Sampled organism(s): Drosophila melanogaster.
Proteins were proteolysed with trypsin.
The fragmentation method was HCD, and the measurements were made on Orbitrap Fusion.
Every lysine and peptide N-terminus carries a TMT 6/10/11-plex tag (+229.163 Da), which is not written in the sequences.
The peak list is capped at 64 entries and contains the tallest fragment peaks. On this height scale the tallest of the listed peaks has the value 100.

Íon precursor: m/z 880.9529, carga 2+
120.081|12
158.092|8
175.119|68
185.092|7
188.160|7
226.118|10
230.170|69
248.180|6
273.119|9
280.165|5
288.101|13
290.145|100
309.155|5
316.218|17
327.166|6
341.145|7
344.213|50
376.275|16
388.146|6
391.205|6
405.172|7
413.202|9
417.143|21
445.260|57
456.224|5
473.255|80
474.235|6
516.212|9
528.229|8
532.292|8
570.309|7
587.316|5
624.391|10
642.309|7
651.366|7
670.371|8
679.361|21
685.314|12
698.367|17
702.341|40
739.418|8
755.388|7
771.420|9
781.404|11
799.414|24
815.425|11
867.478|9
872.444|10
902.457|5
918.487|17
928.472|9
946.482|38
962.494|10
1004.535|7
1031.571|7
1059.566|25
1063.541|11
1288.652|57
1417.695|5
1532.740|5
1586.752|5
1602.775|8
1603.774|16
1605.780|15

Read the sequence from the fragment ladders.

A precursor at m/z 880.9529 with charge 2+ means a neutral mass of 1759.891 Da.

For the y series, read from the C-terminus and start from water plus a proton (19.018):
y1 175.119: +156.101 = R
y2 290.145: +115.026 = D
y3 405.172: +115.027 = D
y? 702.341: +297.169 = a gap that this step does not resolve
y? 815.425: +113.084 = L/I
y? 962.494: +147.069 = F
y? 1063.541: +101.047 = T
y? 1288.652: +225.111 = a gap (could be P + Q, in either order)
y? 1417.695: +129.043 = E
Going from the last y ion to the whole peptide (MH+): 343.20 = N with the terminal +229.16

b series, read from the N-terminus, beginning at a proton (1.007):
b1 344.213: +343.206 = N with the terminal +229.16
b2 473.255: +129.042 = E
b3 570.309: +97.054 = P
b4 698.367: +128.058 = Q
b5 799.414: +101.047 = T
b6 946.482: +147.068 = F
b7 1059.566: +113.084 = L/I

Reading, N- to C-terminus: NEPQTFL<297.169>DDR (unresolved stretches are given as masses). L is written for L/I.

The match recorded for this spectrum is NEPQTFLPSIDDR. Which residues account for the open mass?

297.169 Da is PSI, whose residues add up to 297.169.
The peptide's calculated mass is 1759.894 Da.

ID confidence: 0.99
Marked peaks:
* 290.145 = y2
* 473.255 = b2
* 230.170 = intact tag
* 175.119 = y1
* 1288.652 = y11
* 445.260 = a2
* 344.213 = b1
* 702.341 = y6
* 946.482 = b6
* 1059.566 = b7
* 799.414 = b5
* 698.367 = b4
* 918.487 = a6
* 316.218 = a1
* 685.314 = y6-NH3
* 120.081 = imm. F
* 1063.541 = y9
* 815.425 = y7
* 781.404 = b5-H2O
* 226.118 = int. PQ
* 872.444 = parent-NH3^2+
* 962.494 = y8
* 273.119 = y2-NH3
* 413.202 = int. PSID
* 928.472 = b6-H2O
* 771.420 = a5
* 528.229 = int. PSIDD
* 670.371 = a4
* 158.092 = y1-NH3
* 185.092 = int. PS
* 405.172 = y3
* 1031.571 = a7
* 570.309 = b3
* 388.146 = y3-NH3
* 327.166 = int. PQT
* 474.235 = int. PQTF
* 1417.695 = y12
* 309.155 = int. PQT-H2O
* 587.316 = int. PQTFL
* 456.224 = b2-NH3